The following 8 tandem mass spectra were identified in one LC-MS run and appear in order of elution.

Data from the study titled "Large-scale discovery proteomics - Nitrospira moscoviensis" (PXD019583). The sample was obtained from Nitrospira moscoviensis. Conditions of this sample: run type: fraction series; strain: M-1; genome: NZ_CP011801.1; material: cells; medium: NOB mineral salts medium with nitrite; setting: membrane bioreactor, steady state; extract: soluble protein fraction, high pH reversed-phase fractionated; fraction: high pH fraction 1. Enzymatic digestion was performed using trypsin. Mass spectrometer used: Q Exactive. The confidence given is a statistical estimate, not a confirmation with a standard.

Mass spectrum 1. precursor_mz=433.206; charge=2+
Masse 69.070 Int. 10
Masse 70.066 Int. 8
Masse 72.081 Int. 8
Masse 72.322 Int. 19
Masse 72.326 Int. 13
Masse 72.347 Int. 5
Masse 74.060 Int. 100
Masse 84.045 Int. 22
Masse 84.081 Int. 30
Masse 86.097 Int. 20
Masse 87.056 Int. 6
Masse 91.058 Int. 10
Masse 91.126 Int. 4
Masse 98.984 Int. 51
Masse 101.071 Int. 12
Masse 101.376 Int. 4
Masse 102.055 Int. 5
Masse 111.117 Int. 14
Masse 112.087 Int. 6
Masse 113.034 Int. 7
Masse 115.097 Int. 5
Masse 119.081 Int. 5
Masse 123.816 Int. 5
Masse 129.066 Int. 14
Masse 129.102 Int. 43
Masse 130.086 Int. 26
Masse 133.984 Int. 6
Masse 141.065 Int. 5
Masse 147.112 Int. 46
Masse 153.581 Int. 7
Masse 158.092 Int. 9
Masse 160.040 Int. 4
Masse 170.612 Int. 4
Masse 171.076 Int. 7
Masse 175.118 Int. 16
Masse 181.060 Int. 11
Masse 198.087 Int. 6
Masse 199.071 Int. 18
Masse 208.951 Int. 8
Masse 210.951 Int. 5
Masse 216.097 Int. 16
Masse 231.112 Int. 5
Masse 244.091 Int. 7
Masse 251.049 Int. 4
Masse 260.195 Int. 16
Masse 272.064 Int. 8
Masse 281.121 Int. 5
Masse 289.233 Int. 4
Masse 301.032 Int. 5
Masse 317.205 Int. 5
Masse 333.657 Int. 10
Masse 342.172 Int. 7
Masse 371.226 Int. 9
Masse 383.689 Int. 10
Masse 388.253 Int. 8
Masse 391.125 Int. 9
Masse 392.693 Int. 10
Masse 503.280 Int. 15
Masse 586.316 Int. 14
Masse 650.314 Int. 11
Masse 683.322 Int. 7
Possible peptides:
1. TNM(+15.99)DQLK (0.99)
Molecular formula: C34H60N10O14S
Share of listed intensity explained: 54%
Bond coverage: 5 of 6
Fragment matches: 74.060 a(1), 84.045 imm(Q-17), 84.081 imm(K-17), 86.097 imm(L/I), 87.056 imm(N), 101.071 imm(Q), 129.102 y(1)-18, 130.086 y(1)-17, 147.112 y(1), 198.087 b(2)-18, 199.071 b(2)-17, 216.097 b(2), 260.195 y(2), 371.226 y(3)-17, 388.253 y(3), 391.125 internal-M(+15.99)DQ, 503.280 y(4), 586.316 y(5)-64, 650.314 y(5)

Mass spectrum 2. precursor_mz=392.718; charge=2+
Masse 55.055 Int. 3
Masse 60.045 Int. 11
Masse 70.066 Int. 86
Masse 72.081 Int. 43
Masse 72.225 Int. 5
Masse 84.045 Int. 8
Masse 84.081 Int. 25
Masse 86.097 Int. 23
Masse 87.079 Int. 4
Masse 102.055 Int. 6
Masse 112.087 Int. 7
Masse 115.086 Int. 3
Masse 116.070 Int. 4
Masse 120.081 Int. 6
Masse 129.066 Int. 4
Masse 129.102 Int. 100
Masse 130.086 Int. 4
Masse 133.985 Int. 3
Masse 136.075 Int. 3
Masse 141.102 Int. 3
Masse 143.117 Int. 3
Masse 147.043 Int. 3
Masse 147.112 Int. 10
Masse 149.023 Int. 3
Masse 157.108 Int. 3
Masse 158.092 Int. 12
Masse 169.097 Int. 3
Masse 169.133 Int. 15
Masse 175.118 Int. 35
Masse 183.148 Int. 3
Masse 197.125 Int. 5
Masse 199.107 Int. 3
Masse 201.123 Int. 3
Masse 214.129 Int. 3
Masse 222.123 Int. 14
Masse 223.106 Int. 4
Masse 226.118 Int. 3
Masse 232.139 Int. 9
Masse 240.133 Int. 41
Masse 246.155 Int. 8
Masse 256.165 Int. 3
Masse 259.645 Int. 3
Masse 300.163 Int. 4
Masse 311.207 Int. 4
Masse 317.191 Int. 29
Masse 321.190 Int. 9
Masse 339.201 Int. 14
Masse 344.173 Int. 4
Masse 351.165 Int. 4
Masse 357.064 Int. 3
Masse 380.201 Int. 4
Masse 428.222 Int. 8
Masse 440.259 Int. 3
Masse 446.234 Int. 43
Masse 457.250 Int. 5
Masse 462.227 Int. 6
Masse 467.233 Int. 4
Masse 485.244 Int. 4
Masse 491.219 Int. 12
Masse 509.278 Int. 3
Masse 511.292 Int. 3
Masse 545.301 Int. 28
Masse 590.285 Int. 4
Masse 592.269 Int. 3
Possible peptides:
1. (-17.03)-QKVEAAR (0.99)
Molecular formula: C33H57N11O11
Share of listed intensity explained: 47%
Bond coverage: 5 of 6
Fragment matches: 72.081 imm(V), 84.045 a(1), 84.081 imm(K-17), 102.055 imm(E), 112.087 imm(R-17), 157.108 y(1)-18, 158.092 y(1)-17, 175.118 y(1), 222.123 b(2)-18, 223.106 b(2)-17, 240.133 b(2), 246.155 y(2), 300.163 y(3)-17, 311.207 a(3), 317.191 y(3), 321.190 b(3)-18, 339.201 b(3), 428.222 y(4)-18, 446.234 y(4), 545.301 y(5)

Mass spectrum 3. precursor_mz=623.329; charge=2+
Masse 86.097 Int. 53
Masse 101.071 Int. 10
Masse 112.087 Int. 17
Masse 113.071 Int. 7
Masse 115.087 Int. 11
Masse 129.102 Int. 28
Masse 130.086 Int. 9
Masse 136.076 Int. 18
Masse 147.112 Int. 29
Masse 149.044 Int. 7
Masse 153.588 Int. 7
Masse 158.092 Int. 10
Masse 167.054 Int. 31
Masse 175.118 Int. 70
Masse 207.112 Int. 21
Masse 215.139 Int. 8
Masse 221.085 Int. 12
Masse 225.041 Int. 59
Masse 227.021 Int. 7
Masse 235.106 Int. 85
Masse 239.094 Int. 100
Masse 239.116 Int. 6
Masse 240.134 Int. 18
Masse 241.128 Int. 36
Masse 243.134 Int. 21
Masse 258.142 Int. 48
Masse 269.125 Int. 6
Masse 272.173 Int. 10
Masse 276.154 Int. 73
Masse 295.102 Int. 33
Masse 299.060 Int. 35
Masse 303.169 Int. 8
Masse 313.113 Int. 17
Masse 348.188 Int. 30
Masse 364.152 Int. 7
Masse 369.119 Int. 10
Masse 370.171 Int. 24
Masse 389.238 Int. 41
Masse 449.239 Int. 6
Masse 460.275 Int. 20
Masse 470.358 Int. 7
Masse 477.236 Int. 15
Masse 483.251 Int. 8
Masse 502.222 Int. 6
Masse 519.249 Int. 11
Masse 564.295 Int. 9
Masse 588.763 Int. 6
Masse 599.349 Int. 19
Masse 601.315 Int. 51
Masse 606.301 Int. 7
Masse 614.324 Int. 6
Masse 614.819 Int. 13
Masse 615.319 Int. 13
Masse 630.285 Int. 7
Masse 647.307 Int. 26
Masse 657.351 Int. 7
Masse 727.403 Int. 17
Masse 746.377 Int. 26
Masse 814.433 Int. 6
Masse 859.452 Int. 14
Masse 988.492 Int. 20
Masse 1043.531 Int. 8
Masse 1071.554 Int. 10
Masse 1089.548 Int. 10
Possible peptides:
1. TRELVQSQER (0.99)
Molecular formula: C50H88N18O19
Share of listed intensity explained: 31%
Bond coverage: 7 of 9
Fragment matches: 86.097 imm(L/I), 101.071 imm(Q), 112.087 imm(R-17), 158.092 y(1)-17, 175.118 y(1), 241.128 b(2)-17, 370.171 b(3)-17, 483.251 b(4)-17, 502.222 y(4)-17, 519.249 y(4), 564.295 y(9)-17^2, 599.349 b(5), 614.324 precursor-18^2, 614.819 precursor-17^2, 615.319 precursor-17^2 M+1, 630.285 y(5)-17, 647.307 y(5), 727.403 b(6), 746.377 y(6), 814.433 b(7), 859.452 y(7), 988.492 y(8), 1071.554 b(9)

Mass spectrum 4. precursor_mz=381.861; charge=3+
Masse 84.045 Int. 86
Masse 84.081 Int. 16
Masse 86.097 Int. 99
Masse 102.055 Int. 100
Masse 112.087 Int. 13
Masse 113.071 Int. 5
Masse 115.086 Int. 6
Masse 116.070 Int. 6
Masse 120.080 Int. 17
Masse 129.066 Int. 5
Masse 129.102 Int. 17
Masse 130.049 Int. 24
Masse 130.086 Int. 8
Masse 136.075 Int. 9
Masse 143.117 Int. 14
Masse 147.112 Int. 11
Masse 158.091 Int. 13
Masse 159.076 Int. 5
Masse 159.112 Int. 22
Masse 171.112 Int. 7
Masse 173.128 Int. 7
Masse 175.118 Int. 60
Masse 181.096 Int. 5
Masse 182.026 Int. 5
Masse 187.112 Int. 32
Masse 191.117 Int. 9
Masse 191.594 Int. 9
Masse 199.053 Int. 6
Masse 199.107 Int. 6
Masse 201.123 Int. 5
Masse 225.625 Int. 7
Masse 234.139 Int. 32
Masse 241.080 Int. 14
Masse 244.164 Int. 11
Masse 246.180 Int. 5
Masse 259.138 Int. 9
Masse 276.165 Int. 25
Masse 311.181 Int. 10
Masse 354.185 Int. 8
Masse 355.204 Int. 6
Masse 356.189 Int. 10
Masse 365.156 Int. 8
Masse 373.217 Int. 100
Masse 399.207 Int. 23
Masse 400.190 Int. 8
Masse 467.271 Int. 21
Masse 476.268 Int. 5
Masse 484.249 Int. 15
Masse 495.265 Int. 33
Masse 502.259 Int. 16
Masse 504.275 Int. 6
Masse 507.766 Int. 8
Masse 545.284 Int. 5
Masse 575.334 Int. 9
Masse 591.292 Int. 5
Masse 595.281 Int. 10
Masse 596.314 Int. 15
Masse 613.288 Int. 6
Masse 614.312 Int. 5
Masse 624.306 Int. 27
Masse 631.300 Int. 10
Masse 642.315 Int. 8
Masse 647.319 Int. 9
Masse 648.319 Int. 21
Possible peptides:
1. ENRIEEPTR (0.99)
Molecular formula: C46H78N16O18
Share of listed intensity explained: 62%
Bond coverage: 7 of 8
Fragment matches: 84.045 imm(E-18), 86.097 imm(L/I), 102.055 a(1), 112.087 imm(R-17), 158.091 y(1)-17, 171.112 internal-PT-28, 175.118 y(1), 181.096 internal-PT-18, 187.112 y(3)^2, 191.594 b(3)-18^2, 199.107 internal-PT, 259.138 y(2)-17, 276.165 y(2), 355.204 y(3)-18, 356.189 y(3)-17, 373.217 y(3), 400.190 b(3), 484.249 y(4)-18, 495.265 b(4)-18, 502.259 y(4), 507.766 y(8)^2, 613.288 y(5)-18, 624.306 b(5)-18, 631.300 y(5), 642.315 b(5)

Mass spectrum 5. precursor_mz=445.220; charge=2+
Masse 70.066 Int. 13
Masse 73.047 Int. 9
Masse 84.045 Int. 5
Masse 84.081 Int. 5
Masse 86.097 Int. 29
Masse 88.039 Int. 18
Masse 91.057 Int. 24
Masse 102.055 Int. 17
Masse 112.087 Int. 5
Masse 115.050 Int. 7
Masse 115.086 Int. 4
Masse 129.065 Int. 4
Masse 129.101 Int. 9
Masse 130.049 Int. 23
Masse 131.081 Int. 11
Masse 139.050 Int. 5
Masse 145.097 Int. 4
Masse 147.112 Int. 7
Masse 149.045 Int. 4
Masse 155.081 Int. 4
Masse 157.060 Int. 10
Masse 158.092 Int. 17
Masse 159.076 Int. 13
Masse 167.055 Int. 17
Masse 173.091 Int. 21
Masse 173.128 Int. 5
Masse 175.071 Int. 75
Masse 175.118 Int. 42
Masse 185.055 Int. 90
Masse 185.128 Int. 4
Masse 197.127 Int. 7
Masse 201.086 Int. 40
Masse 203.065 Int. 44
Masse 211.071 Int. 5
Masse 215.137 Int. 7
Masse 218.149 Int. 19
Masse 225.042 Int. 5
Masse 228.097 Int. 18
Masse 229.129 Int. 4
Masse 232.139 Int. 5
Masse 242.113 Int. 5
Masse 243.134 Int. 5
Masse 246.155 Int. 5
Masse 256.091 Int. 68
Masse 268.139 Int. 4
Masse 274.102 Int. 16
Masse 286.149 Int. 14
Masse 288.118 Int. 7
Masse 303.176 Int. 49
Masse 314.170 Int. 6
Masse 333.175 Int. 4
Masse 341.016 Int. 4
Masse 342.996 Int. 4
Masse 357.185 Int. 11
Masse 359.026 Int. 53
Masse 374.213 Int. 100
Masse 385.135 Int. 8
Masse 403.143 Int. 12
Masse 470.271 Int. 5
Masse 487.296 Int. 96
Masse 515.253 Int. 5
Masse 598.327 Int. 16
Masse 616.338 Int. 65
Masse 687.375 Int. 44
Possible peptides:
1. DSAELAGAR (0.99)
Molecular formula: C35H60N12O15
Share of listed intensity explained: 77%
Bond coverage: 7 of 8
Fragment matches: 84.045 imm(E-18), 86.097 imm(L/I), 88.039 a(1), 102.055 imm(E), 112.087 imm(R-17), 129.065 internal-AG, 131.081 internal-SA-28, 158.092 y(1)-17, 159.076 internal-SA, 173.091 internal-AE-28, 175.071 a(2), 175.118 y(1), 185.055 b(2)-18, 185.128 internal-LA, 201.086 internal-AE, 203.065 b(2), 215.137 internal-EL-28, 229.129 y(2)-17, 243.134 internal-EL, 246.155 y(2), 256.091 b(3)-18, 274.102 b(3), 286.149 y(3)-17, 288.118 internal-SAE, 303.176 y(3), 314.170 internal-AEL, 357.185 y(4)-17, 374.213 y(4), 385.135 b(4)-18, 403.143 b(4), 470.271 y(5)-17, 487.296 y(5), 598.327 y(6)-18, 616.338 y(6), 687.375 y(7)

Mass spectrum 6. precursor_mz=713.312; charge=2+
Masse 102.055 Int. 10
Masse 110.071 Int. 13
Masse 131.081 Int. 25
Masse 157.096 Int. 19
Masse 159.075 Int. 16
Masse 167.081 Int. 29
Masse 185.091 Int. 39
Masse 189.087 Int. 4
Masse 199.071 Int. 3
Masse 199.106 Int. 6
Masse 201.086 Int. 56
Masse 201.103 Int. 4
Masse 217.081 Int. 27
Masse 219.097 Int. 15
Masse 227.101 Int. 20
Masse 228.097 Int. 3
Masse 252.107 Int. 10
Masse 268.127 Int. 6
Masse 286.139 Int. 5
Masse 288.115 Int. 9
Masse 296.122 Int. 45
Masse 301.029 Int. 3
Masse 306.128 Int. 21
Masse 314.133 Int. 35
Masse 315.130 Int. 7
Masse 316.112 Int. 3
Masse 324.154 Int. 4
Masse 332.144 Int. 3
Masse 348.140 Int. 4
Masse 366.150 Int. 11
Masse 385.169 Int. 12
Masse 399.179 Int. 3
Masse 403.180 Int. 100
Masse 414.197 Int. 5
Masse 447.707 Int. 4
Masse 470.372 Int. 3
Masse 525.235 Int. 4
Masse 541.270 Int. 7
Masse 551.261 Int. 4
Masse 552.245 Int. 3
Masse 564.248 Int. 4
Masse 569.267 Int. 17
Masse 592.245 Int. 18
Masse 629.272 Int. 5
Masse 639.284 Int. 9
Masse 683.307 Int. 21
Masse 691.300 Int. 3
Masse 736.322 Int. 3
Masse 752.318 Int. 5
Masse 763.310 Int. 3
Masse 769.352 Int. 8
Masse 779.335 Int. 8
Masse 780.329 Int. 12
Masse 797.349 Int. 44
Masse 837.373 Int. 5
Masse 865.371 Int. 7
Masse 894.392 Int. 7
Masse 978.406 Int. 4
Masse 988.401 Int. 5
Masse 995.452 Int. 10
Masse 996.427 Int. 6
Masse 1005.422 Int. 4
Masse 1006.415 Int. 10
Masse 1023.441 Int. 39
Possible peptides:
1. SASSVHNNPEPSEA (0.99)
Molecular formula: C57H88N18O25
Share of listed intensity explained: 87%
Bond coverage: 8 of 13
Fragment matches: 102.055 imm(E), 110.071 imm(H), 131.081 a(2), 157.096 internal-PS-28, 159.075 b(2), 167.081 internal-PS-18, 185.091 internal-PS, 189.087 internal-SE-28, 199.071 internal-SE-18, 199.106 internal-PE-28, 201.086 y(2)-18, 217.081 internal-SE, 219.097 y(2), 227.101 internal-PE, 228.097 b(3)-18, 252.107 internal-HN, 288.115 y(3)-18, 296.122 internal-EPS-18, 306.128 y(3), 314.133 internal-EPS, 315.130 b(4)-18, 324.154 internal-PEP, 366.150 internal-HNN, 385.169 y(4)-18, 399.179 b(8)^2, 403.180 y(4), 414.197 b(5)-18, 447.707 b(9)^2, 541.270 a(6), 551.261 b(6)-18, 552.245 b(11)-17^2, 569.267 b(6), 629.272 y(6), 683.307 b(7), 769.352 a(8), 779.335 b(8)-18, 780.329 b(8)-17, 797.349 b(8), 894.392 b(9), 995.452 a(10), 1005.422 b(10)-18, 1006.415 b(10)-17, 1023.441 b(10)

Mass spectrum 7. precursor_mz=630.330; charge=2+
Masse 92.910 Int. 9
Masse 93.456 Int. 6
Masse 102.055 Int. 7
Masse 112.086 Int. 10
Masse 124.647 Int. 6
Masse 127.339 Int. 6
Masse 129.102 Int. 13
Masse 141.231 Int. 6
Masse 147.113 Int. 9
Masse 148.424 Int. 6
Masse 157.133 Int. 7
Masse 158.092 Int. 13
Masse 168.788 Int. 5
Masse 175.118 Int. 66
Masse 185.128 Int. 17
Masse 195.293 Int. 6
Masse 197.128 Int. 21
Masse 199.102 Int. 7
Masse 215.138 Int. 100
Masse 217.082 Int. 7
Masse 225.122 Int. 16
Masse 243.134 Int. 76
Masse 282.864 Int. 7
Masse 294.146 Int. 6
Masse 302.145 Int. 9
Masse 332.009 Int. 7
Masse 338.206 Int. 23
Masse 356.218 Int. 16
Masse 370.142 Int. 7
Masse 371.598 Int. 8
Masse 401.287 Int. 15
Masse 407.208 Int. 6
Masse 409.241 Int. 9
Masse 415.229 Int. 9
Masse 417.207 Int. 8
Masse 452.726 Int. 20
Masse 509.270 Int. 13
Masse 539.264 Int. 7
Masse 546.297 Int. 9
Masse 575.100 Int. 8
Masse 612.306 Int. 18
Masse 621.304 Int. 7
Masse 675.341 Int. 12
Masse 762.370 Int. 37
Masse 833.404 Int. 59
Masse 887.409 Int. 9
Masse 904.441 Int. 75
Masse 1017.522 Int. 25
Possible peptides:
1. EIIAASEENKR (0.99)
Molecular formula: C52H90N16O20
Share of listed intensity explained: 75%
Bond coverage: 7 of 10
Fragment matches: 102.055 a(1), 112.086 imm(R-17), 157.133 internal-IA-28, 158.092 y(1)-17, 175.118 y(1), 185.128 internal-IA, 215.138 a(2), 217.082 internal-SE, 225.122 b(2)-18, 243.134 b(2), 338.206 b(3)-18, 356.218 b(3), 409.241 b(4)-18, 417.207 y(7)^2, 452.726 y(8)^2, 509.270 y(9)^2, 546.297 y(4), 675.341 y(5), 762.370 y(6), 833.404 y(7), 887.409 y(8)-17, 904.441 y(8), 1017.522 y(9)

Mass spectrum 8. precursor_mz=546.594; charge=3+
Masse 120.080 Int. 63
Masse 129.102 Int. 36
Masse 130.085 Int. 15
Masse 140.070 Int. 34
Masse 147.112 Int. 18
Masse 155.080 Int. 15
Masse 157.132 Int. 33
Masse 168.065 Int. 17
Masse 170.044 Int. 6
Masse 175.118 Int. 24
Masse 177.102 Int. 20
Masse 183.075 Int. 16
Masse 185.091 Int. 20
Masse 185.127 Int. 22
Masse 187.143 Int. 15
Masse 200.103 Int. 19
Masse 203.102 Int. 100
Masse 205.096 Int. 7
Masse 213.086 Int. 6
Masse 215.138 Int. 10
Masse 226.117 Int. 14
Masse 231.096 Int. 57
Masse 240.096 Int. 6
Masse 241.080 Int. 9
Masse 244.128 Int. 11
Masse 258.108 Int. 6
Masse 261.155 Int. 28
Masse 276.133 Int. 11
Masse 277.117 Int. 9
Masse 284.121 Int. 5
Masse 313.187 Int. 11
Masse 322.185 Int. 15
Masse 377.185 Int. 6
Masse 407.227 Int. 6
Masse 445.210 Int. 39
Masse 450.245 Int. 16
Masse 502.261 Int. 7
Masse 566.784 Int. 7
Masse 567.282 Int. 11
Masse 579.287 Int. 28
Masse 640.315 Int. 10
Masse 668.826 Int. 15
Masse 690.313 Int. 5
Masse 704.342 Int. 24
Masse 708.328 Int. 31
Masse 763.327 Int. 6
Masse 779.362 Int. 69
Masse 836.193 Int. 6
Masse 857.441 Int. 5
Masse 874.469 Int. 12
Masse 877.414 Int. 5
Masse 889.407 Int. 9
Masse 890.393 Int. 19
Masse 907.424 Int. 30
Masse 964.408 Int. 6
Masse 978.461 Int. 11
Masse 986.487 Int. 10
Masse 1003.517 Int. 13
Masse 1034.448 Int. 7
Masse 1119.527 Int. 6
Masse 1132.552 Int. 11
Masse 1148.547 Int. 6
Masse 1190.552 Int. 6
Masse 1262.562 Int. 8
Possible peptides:
1. TEAGFEESQREINK (0.99)
Molecular formula: C68H108N20O27
Share of listed intensity explained: 42%
Bond coverage: 8 of 13
Fragment matches: 120.080 imm(F), 129.102 y(1)-18, 130.085 y(1)-17, 147.112 y(1), 203.102 a(2), 213.086 b(2)-18, 231.096 b(2), 240.096 internal-EAG-18, 244.128 y(2)-17, 258.108 internal-EAG, 261.155 y(2), 276.133 internal-AGF, 284.121 b(3)-18, 502.261 y(8)^2, 566.784 y(9)^2, 640.315 y(10)^2, 668.826 y(11)^2, 704.342 y(12)^2, 857.441 y(7)-17, 874.469 y(7), 986.487 y(8)-17, 1003.517 y(8), 1132.552 y(9)